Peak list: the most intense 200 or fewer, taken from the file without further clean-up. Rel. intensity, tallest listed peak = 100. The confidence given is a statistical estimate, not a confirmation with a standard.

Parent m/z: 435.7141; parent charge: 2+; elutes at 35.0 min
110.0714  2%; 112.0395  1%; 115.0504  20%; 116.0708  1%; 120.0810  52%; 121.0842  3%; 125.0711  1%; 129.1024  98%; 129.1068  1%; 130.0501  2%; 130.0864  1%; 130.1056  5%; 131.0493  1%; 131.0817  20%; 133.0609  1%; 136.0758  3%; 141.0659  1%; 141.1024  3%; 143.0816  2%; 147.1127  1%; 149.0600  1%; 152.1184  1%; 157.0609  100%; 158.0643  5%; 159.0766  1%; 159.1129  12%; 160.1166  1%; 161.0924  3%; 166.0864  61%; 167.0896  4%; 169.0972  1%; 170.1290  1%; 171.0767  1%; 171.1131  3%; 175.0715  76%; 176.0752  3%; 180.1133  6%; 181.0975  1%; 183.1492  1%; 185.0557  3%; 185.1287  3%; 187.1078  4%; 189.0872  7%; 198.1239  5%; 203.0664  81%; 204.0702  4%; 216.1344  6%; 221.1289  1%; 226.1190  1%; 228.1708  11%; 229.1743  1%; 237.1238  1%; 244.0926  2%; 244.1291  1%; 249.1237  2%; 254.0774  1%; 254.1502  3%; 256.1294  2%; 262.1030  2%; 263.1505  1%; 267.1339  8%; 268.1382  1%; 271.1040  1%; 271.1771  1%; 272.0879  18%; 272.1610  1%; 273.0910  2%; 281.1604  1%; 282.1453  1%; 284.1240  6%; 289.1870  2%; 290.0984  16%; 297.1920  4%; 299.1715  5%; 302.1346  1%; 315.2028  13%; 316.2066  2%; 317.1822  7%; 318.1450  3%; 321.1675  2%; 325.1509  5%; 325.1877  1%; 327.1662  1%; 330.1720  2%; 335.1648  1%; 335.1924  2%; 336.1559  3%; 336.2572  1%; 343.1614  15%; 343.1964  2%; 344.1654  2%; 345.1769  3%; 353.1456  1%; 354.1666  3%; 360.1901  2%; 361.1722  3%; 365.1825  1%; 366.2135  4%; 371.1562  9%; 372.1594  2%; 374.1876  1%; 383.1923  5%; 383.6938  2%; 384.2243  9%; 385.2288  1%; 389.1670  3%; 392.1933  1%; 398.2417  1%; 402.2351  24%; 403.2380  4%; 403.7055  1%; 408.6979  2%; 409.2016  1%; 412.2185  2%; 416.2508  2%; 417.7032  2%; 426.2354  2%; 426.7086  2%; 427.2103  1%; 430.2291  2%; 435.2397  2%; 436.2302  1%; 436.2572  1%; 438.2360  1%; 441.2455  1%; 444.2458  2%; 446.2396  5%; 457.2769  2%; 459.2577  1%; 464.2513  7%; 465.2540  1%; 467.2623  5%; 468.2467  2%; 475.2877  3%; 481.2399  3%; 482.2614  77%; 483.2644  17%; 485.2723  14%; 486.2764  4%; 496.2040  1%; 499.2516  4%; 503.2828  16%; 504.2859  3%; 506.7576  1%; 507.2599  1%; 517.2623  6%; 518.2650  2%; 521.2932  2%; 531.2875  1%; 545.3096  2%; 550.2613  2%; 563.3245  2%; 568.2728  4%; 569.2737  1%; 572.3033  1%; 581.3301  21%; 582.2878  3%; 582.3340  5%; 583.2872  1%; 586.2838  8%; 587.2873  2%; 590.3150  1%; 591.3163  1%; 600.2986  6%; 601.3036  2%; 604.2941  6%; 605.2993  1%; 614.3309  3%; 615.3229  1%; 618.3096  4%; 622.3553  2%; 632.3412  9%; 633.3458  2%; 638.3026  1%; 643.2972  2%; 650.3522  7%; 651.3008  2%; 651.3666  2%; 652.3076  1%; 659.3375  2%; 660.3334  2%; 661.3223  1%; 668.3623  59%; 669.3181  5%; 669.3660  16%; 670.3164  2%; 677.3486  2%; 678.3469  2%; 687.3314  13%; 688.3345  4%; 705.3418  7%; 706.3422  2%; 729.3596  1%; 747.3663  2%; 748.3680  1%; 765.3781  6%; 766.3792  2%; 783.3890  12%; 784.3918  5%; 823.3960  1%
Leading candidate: SDSVKSTF (99%)
PTMs: none | Chemical formula: C37H59N9O15 | Mass error: +0.7 ppm | Intensity explained: 60% | Bond coverage: 7 of 7 | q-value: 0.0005 | From protein: Cell cycle progression protein 1 (CCPG1, Q9ULG6) | Protein positions: 526-533 | Observed mass: 869.414 Da
Ion assignments: 120.0810 [immonium F], 121.0842 [immonium F isotope], 159.1129 [internal SV-CO], 160.1166 [internal SV-CO isotope], 161.0924 [internal ST-CO], 166.0864 [y1], 167.0896 [y1 isotope], 169.0972 [internal SV-H2O], 171.0767 [internal ST-H2O], 175.0715 [a2], 176.0752 [a2 isotope], 185.0557 [b2-H2O], 187.1078 [internal SV], 189.0872 [internal ST], 198.1239 [internal KS-H2O], 203.0664 [b2], 204.0702 [b2 isotope], 216.1344 [internal KS], 228.1708 [internal VK], 229.1743 [internal VK isotope], 249.1237 [y2-H2O], 262.1030 [a3], 267.1339 [y2], 268.1382 [y2 isotope], 272.0879 [b3-H2O], 273.0910 [b3-H2O isotope], 284.1240 [internal DSV-H2O], 290.0984 [b3], 297.1920 [internal SVK-H2O], 299.1715 [internal KST-H2O], 302.1346 [internal DSV], 315.2028 [internal SVK], 316.2066 [internal SVK isotope], 317.1822 [internal KST], 336.1559 [y3-H2O], 354.1666 [y3], 361.1722 [a4], 371.1562 [b4-H2O], 372.1594 [b4-H2O isotope], 383.1923 [y7-H2O²⁺], 383.6938 [y7-H2O²⁺ isotope], 389.1670 [b4], 402.2351 [internal SVKS], 403.2380 [internal SVKS isotope], 416.2508 [internal VKST], 426.7086 [precursor-H2O²⁺], 427.2103 [precursor-H2O²⁺ isotope], 430.2291 [internal DSVK], 464.2513 [y4-H2O], 465.2540 [y4-H2O isotope], 482.2614 [y4], 483.2644 [y4 isotope], 499.2516 [b5-H2O], 517.2623 [b5], 518.2650 [b5 isotope], 563.3245 [y5-H2O], 581.3301 [y5], 582.3340 [y5 isotope], 586.2838 [b6-H2O], 587.2873 [b6-H2O isotope], 604.2941 [b6], 605.2993 [b6 isotope], 650.3522 [y6-H2O], 668.3623 [y6], 669.3660 [y6 isotope], 677.3486 [a7], 687.3314 [b7-H2O], 688.3345 [b7-H2O isotope], 705.3418 [b7], 706.3422 [b7 isotope], 765.3781 [y7-H2O], 766.3792 [y7-H2O isotope], 783.3890 [y7], 784.3918 [y7 isotope]

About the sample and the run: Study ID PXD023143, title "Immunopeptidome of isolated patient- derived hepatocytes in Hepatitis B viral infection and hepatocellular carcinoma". Species sampled: Homo sapiens. Sample details: extract: HLA-I bound peptides (immunoprecipitation). Protease digestion: not performed. Spectra from Orbitrap Fusion Lumos, fragmentation method HCD.